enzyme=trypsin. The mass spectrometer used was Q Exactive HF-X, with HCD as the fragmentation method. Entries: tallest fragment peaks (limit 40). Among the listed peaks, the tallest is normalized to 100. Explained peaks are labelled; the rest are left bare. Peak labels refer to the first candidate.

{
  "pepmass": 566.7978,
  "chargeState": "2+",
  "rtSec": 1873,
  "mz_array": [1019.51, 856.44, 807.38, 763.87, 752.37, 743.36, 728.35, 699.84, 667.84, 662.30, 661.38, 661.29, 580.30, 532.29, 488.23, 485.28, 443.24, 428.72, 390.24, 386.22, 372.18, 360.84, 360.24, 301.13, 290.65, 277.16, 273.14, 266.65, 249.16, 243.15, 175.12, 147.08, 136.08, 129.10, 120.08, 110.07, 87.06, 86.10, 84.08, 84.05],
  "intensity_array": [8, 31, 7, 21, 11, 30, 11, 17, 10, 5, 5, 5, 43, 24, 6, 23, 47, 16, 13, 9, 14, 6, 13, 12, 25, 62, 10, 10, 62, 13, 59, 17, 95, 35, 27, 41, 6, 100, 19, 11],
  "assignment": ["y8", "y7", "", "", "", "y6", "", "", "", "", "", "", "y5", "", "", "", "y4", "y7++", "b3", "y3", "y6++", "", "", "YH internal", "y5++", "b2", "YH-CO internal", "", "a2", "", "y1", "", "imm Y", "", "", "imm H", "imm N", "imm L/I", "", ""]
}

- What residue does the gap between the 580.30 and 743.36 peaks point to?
  The distance between the peaks is 163.06, which fits the residue mass of tyrosine (Y), 163.06.

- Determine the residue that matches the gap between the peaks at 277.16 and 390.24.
  The separation is 113.08, consistent with leucine or isoleucine (L/I) at residue mass 113.08.

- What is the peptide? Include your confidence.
  IYLYHGPNR (prob. 99%)

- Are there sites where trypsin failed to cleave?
  No missed cleavages.

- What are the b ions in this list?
  b2 and b3.